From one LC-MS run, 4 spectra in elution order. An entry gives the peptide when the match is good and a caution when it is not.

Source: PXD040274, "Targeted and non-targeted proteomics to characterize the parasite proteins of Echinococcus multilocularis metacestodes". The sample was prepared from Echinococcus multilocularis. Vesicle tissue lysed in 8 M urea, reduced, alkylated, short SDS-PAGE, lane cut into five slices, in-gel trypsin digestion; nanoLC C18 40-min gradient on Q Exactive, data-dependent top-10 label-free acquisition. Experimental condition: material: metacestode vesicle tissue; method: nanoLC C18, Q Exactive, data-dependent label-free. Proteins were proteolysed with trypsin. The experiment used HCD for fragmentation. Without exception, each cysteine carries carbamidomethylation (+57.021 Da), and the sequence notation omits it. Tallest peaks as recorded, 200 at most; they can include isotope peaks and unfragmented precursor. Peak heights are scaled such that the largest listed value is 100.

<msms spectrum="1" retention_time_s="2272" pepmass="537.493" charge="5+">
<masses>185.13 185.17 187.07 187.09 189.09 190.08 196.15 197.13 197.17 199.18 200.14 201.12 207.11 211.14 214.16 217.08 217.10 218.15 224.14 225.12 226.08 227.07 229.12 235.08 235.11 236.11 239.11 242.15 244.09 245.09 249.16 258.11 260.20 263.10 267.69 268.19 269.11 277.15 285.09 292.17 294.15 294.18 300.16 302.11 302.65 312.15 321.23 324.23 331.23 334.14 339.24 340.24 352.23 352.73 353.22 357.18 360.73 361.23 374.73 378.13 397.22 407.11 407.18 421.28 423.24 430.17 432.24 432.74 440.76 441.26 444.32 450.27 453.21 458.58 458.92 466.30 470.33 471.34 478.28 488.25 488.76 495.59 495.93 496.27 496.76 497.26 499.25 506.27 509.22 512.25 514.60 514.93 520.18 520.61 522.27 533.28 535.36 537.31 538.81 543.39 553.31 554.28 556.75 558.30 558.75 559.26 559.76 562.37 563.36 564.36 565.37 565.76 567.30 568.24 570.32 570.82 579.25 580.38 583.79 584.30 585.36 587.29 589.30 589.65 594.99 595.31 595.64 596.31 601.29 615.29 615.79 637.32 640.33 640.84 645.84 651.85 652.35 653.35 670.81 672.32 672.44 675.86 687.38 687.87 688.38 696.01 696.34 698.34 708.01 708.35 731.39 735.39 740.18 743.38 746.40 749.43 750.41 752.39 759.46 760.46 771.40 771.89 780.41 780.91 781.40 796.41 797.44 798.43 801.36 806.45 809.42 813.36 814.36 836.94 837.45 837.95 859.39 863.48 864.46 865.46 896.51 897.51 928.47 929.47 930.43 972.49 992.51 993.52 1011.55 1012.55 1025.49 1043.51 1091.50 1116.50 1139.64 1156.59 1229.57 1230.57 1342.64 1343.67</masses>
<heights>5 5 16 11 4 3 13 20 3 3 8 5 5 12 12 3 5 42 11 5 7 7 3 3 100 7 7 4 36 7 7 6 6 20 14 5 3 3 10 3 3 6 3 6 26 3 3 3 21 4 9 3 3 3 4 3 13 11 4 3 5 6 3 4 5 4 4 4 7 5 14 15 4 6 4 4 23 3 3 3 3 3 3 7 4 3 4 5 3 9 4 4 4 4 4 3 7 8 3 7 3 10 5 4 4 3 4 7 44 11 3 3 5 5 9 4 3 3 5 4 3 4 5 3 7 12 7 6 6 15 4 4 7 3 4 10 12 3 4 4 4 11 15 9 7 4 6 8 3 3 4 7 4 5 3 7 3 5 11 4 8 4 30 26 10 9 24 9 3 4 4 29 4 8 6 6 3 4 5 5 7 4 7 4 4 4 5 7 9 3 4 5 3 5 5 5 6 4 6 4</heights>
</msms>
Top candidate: QLKPLWDQLGEAYKDHSEVIIAK isolated at M+2
Estimated probability: 99%
Annotation: 218.15: y2 | 331.23: y3 | 444.32: y4 | 543.39: y5 | 672.44: y6 | 759.46: y7 | 896.51: y8 | 1011.55: y9 | 506.27: y9++ | 1139.64: y10 | 570.32: y10++ | 651.85: y11++ | 687.38: y12++ | 458.58: y12+++ | 780.41: y14++ | 520.61: y14+++ | 836.94: y15++ | 558.30: y15+++ | 1156.59: y20++ | 771.40: y20+++ | 242.15: b2 | 580.38: b5 | 200.14: y2-H2O | 201.12: y2-NH3 | 993.52: y9-H2O | 743.38: y13-NH3++ | 224.14: b2-H2O | 225.12: b2-NH3 | 352.23: b3-H2O | 353.22: b3-NH3 | 450.27: b4-NH3 | 562.37: b5-H2O | 563.36: b5-NH3 | 749.43: b6-NH3 | 374.73: b6-H2O++ | 863.48: b7-H2O | 864.46: b7-NH3 | 432.24: b7-H2O++ | 432.74: b7-NH3++ | 992.51: b8-NH3 | 496.27: b8-H2O++ | 496.76: b8-NH3++ | 553.31: b9-NH3++ | 645.84: b11-H2O++ | 214.16: a2 | 258.11: internal-GEA | 300.16: internal-LGE | 339.24: internal-LKP | 357.18: internal-DQL | 397.22: internal-PLW | 430.17: internal-WDQ | 453.21: internal-HSEV | 512.25: internal-PLWD | 340.24: internal-LKP isotope | 458.92: y12+++ isotope | 497.26: b8-NH3++ isotope | 564.36: b5-NH3 isotope | 565.37: b5-NH3 2nd isotope | 570.82: y10++ isotope | 652.35: y11++ isotope | 780.91: y14++ isotope | 781.40: y14++ 2nd isotope | 865.46: b7-NH3 isotope | 897.51: y8 isotope | 1012.55: y9 isotope

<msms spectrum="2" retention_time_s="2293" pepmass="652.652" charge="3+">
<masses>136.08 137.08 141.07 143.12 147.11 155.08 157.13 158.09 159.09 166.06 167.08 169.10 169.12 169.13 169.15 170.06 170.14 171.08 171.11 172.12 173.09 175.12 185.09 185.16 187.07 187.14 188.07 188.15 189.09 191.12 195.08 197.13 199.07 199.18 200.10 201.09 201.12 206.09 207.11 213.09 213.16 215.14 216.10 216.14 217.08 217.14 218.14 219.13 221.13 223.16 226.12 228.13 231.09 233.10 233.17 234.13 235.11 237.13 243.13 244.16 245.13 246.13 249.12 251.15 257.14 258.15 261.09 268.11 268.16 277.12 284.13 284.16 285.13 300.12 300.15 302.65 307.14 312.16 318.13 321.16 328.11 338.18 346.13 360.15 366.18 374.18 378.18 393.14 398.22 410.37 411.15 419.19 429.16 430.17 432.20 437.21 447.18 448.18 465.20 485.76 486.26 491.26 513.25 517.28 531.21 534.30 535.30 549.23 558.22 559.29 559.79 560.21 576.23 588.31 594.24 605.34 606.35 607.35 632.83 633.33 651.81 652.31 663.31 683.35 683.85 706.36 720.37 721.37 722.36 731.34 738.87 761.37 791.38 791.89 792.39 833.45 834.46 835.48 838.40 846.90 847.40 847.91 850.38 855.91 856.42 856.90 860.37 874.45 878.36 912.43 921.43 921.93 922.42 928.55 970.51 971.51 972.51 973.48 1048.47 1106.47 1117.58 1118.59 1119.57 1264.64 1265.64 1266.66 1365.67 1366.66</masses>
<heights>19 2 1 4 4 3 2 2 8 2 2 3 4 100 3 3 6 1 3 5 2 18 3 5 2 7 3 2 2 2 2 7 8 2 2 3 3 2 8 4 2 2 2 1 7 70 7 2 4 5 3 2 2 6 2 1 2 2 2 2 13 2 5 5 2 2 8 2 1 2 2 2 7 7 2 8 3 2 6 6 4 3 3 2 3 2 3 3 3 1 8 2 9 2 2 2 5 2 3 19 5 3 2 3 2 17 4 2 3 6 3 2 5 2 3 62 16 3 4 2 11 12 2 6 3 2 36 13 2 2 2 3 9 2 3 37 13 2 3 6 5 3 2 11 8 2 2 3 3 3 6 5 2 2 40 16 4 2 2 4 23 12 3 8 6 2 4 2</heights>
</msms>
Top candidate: IMESETFFHLDAPVYR isolated at M+1
Estimated probability: 99%
Annotation: 175.12: y1 | 338.18: y2 | 219.13: y3++ | 534.30: y4 | 605.34: y5 | 720.37: y6 | 833.45: y7 | 970.51: y8 | 485.76: y8++ | 1117.58: y9 | 559.29: y9++ | 1264.64: y10 | 632.83: y10++ | 1365.67: y11 | 683.35: y11++ | 791.38: y13++ | 855.91: y14++ | 921.43: y15++ | 245.13: b2 | 374.18: b3 | 158.09: y1-NH3 | 321.16: y2-NH3 | 517.28: y4-NH3 | 588.31: y5-NH3 | 738.87: y12-H2O++ | 846.90: y14-H2O++ | 912.43: y15-H2O++ | 217.14: a2 | 652.31: p+++ | 169.13: internal-PV-CO | 187.07: internal-DA | 189.09: internal-ES-CO | 197.13: internal-PV | 199.07: internal-ES-H2O | 217.08: internal-ES | 221.13: internal-TF-CO | 223.16: internal-HL-CO | 233.10: internal-ME-CO | 249.12: internal-TF | 251.15: internal-HL | 257.14: internal-FH-CO | 261.09: internal-ME | 268.16: internal-APV | 285.13: internal-FH | 300.12: internal-SET-H2O | 300.15: internal-LDA | 318.13: internal-SET | 366.18: internal-HLD | 398.22: internal-FHL | 432.20: internal-FFH | 465.20: internal-SETF | 136.08: imm Y | 137.08: imm Y isotope | 170.14: internal-PV-CO isotope | 218.14: a2 isotope | 246.13: b2 isotope | 486.26: y8++ isotope | 535.30: y4 isotope | 559.79: y9++ isotope | 606.35: y5 isotope | 607.35: y5 2nd isotope | 633.33: y10++ isotope | 683.85: y11++ isotope | 721.37: y6 isotope | 791.89: y13++ isotope | 792.39: y13++ 2nd isotope | 834.46: y7 isotope | 847.40: y14-H2O++ isotope | 856.42: y14++ isotope | 921.93: y15++ isotope | 971.51: y8 isotope | 972.51: y8 2nd isotope | 1118.59: y9 isotope | 1265.64: y10 isotope

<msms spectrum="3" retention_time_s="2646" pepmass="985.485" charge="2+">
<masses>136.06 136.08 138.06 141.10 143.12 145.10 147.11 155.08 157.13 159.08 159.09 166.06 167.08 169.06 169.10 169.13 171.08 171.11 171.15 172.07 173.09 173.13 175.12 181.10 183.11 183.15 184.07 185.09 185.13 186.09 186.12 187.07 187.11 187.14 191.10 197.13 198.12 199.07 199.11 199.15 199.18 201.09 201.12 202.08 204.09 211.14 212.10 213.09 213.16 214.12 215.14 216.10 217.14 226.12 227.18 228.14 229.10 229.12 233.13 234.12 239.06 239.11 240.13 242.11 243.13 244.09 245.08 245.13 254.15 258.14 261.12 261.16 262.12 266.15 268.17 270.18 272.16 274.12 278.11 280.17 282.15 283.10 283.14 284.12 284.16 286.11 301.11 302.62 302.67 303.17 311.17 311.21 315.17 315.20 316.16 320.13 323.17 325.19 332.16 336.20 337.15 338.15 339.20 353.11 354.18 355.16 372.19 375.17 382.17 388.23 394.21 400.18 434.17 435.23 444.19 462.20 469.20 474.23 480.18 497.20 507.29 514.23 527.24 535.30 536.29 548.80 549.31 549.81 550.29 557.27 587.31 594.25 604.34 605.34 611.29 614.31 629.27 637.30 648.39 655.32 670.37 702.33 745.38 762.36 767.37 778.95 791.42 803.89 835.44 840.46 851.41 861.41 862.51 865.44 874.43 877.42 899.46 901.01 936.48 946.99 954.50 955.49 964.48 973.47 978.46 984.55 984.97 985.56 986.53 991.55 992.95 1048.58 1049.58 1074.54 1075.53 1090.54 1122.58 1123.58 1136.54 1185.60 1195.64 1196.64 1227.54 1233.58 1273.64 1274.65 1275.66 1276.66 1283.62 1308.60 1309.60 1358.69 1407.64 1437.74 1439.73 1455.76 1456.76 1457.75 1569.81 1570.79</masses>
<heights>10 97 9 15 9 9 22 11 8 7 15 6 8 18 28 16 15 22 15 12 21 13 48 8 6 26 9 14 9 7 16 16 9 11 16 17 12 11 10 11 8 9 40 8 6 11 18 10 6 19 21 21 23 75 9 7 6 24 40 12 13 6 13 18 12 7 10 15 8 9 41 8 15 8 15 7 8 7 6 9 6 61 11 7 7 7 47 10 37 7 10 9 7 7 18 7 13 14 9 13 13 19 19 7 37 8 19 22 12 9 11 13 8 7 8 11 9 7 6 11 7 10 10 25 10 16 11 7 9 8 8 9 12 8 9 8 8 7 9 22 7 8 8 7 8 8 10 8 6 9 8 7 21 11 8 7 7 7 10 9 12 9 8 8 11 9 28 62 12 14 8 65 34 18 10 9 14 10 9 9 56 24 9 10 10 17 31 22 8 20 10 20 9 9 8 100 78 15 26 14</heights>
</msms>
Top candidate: EGNVN(deam)PYFGETLIFNVR
Estimated probability: 80%
Competing matches: EGNVNPYFGETLIFNVR isolated at M+1 (10%)
The extra dalton could be deamidation or an isotope peak.
Annotation for the leading candidate: 175.12: y1 | 388.23: y3 | 535.30: y4 | 648.39: y5 | 862.51: y7 | 991.55: y8 | 1048.58: y9 | 1195.64: y10 | 1455.76: y12 | 1570.79: y13 | 835.44: y14++ | 187.07: b2 | 301.11: b3 | 400.18: b4 | 1437.74: y12-H2O | 169.06: b2-H2O | 283.10: b3-H2O | 382.17: b4-H2O | 497.20: b5-H2O | 594.25: b6-H2O | 159.08: a2 | 372.19: a4 | 136.08: imm Y | 1049.58: y9 isotope | 1196.64: y10 isotope | 1456.76: y12 isotope

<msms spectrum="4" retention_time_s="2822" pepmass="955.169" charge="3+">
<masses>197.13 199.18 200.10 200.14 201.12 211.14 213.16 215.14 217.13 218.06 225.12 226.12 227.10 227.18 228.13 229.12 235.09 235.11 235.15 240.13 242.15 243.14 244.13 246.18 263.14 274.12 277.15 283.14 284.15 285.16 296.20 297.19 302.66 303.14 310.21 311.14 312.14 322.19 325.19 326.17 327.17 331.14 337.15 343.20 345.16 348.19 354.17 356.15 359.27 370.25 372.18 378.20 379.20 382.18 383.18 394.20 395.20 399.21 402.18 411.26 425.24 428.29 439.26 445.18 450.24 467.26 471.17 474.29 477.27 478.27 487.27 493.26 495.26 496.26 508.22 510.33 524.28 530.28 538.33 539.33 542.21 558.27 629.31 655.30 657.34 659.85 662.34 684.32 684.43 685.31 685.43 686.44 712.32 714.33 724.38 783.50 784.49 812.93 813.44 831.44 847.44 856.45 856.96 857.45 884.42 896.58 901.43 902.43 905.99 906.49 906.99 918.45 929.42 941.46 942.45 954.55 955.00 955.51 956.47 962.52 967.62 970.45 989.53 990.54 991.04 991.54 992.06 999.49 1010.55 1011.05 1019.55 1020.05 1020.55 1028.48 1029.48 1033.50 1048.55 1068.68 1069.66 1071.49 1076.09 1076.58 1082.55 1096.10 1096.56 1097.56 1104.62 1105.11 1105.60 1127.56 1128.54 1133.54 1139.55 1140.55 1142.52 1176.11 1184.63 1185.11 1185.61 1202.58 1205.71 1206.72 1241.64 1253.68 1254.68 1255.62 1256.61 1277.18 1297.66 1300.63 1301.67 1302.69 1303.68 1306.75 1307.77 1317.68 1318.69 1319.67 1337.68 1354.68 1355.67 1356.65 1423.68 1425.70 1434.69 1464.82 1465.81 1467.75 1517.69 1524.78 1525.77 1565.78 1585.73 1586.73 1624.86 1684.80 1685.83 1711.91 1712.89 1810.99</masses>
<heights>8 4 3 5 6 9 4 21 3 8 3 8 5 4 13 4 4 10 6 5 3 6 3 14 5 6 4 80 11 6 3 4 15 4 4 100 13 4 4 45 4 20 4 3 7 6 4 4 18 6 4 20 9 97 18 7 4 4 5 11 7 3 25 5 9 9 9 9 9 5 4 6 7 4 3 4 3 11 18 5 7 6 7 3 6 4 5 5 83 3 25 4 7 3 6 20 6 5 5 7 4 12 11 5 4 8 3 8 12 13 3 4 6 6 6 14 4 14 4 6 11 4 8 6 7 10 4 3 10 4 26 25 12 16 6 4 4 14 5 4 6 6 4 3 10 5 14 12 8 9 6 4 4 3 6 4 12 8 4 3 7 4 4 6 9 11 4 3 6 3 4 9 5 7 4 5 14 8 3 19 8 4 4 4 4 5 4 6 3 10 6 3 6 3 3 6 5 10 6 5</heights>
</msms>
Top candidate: FYALCGLGGIVSCGTTHTAIVPLDLVK isolated at M+1
Estimated probability: 99%
Annotation: 246.18: y2 | 359.27: y3 | 474.29: y4 | 684.43: y6 | 783.50: y7 | 896.58: y8 | 967.62: y9 | 1068.68: y10 | 1205.71: y11 | 1306.75: y12 | 1464.82: y14 | 1624.86: y15 | 812.93: y15++ | 1711.91: y16 | 856.45: y16++ | 1810.99: y17 | 905.99: y17++ | 962.52: y18++ | 1019.55: y20++ | 1076.09: y21++ | 1104.62: y22++ | 1184.63: y23++ | 311.14: b2 | 382.18: b3 | 495.26: b4 | 655.30: b5 | 712.32: b6 | 847.44: y16-H2O++ | 1010.55: y20-H2O++ | 1096.10: y22-NH3++ | 1176.11: y23-NH3++ | 283.14: a2 | 354.17: a3 | 467.26: a4 | 684.32: a6 | 197.13: internal-VP | 201.12: internal-LD-CO | 211.14: internal-PL | 213.16: internal-IV | 218.06: internal-CG | 228.13: internal-GLG | 229.12: internal-LD | 235.11: internal-YA | 274.12: internal-LC | 285.16: internal-GLGG | 310.21: internal-IVP | 326.17: internal-PLD | 331.14: internal-LCG | 345.16: internal-ALC | 348.19: internal-YAL | 402.18: internal-ALCG | 425.24: internal-VPLD | 439.26: internal-PLDL | 508.22: internal-YALC | 538.33: internal-PLDLV | 284.15: a2 isotope | 312.14: b2 isotope | 383.18: b3 isotope | 539.33: internal-PLDLV isotope | 685.43: y6 isotope | 686.44: y6 2nd isotope | 813.44: y15++ isotope | 856.96: y16++ isotope | 857.45: y16++ 2nd isotope | 906.49: y17++ isotope | 906.99: y17++ 2nd isotope | 1011.05: y20-H2O++ isotope | 1020.05: y20++ isotope | 1020.55: y20++ 2nd isotope | 1076.58: y21++ isotope | 1206.72: y11 isotope